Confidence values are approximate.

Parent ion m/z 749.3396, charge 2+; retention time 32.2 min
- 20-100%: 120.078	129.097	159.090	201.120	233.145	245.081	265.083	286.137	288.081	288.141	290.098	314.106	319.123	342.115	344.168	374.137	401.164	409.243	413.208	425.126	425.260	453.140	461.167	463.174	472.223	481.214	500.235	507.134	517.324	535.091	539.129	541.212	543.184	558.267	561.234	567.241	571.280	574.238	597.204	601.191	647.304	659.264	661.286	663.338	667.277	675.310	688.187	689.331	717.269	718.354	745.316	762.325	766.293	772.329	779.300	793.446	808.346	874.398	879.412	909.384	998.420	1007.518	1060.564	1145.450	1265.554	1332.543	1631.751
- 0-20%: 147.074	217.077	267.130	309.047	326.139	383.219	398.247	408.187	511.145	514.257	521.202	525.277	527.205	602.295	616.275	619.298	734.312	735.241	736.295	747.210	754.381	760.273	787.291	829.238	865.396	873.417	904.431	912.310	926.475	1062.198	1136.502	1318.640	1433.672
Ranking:
* DGDLVAFSSDEELT - very strong
Elemental formula: C63H96N14O28 | Precursor error: +8.5 ppm | Explained intensity: 27% | Protein: Sequestosome-1 (SQSTM1, Q13501) | Residues: 71-84 | Observed mass: 1496.665 Da
Labelled peaks: 233.145 (y2) | 998.420 (y9) | 288.081 (b3) | 401.164 (b4) | 500.235 (b5) | 571.280 (b6) | 718.354 (b7) | 1136.502 (b11) | 1265.554 (b12) | 344.168 (y3-H2O) | 675.310 (y6-H2O) | 762.325 (y7-H2O) | 909.384 (y8-H2O) | 874.398 (b9-H2O) | 286.137 (int GDL) | 290.098 (int SSD) | 120.078 (imm(F))

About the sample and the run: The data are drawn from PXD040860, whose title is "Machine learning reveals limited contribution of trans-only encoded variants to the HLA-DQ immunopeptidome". The sample analysed here came from Homo sapiens. Recorded for this sample: run type: fraction series; strain: IHW09063; material: HLA-homozygous B lymphoblastoid cells; medium: RPMI with 15% fetal bovine serum and sodium pyruvate; extract: HLA-DQ-bound peptides (SPVL3 antibody affinity eluate); fraction: RP-HPLC fraction 22. Protease digestion: not performed. Analysis was carried out on TripleTOF 5600.